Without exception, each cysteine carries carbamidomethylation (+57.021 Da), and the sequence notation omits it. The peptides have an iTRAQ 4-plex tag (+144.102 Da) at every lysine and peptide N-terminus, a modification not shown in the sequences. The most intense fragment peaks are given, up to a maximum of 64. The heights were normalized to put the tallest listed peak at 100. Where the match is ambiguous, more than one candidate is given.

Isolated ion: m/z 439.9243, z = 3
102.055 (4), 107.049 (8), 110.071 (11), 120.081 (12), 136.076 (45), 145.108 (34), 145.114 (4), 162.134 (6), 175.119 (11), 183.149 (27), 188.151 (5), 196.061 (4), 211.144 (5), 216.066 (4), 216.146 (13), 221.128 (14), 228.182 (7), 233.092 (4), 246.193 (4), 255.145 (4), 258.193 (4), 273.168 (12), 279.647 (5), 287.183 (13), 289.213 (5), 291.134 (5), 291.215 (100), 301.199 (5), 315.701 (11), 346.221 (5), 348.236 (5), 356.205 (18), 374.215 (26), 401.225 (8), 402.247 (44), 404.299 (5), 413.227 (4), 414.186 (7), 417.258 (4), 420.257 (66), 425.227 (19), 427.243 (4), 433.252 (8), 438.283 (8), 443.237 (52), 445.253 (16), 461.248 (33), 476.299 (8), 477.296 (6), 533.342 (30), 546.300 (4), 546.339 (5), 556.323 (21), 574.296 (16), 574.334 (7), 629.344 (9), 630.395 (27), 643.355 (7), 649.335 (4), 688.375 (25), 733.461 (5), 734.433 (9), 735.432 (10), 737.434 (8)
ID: AASSLNPIEK [secure]
Theoretical neutral mass: 1316.7544 Da
Precursor mass error: -2.5 ppm
Intensity explained: 63%
Cleavages seen: 9 of 9
Protein: L-amino-acid oxidase (Il4i1, O09046)
Protein positions: 25-34
Protein's organism: Mus musculus
Residues whose order the peaks leave open: none
Annotation:
291.215	y1
420.257	y2
443.237	b4-H2O
402.247	y2-H2O
145.108	whole tag
461.248	b4
533.342	y3
630.395	y4
183.149	internal-PI-CO
374.215	b3
688.375	b6
556.323	b5-H2O
356.205	b3-H2O
216.146	b1
287.183	b2
315.701	y4++
433.252	a4
574.334	b5
211.144	internal-PI
546.339	a5
346.221	a3
188.151	a1
102.055	E immonium

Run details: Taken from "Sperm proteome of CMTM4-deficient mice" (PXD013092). The sample was taken from Mus musculus. Proteins were subjected to digestion with trypsin. Spectrometer: Q Exactive.